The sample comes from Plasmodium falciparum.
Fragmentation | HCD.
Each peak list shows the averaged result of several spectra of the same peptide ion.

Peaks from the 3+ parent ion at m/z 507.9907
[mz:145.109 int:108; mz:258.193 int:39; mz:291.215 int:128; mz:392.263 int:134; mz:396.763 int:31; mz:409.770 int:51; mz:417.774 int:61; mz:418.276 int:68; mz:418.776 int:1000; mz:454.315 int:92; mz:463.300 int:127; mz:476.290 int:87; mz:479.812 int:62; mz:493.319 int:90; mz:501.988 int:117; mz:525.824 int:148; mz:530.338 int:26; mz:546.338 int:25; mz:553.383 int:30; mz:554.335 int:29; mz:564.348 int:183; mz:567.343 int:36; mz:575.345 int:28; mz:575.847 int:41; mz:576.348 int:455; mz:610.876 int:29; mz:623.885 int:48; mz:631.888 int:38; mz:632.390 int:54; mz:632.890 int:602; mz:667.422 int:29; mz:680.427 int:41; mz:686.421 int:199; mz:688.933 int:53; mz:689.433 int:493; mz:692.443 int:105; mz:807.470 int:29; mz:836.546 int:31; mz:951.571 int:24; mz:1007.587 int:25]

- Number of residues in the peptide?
  Its length is 10 residues.

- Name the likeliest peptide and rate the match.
  * [+144.1021]-IITVDK[+144.1021]TATK[+144.1021] [99%]

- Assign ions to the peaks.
  145.11 is cleaved tag, 258.19 is b1, 291.22 is y1, 392.26 is y2, 409.77 is y5-H2O++, 418.78 is y5++, 454.32 is b3-H2O, 463.30 is y3, 476.29 is y6++, 479.81 is b6++, 501.99 is parent-H2O+++, 525.82 is y7++, 530.34 is b7++, 546.34 is y4-H2O, 553.38 is b4-H2O, 564.35 is y4, 567.34 is y8-H2O++, 576.35 is y8++, 623.89 is y9-H2O++, 632.89 is y9++, 686.42 is b5, 836.55 is y5, 951.57 is y6

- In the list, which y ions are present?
  y1, y2, y3, y4, y5, y6, y7, y8 and y9.

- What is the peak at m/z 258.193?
  At m/z 258.193: b1, corresponding to the first residue (I), charge 1+.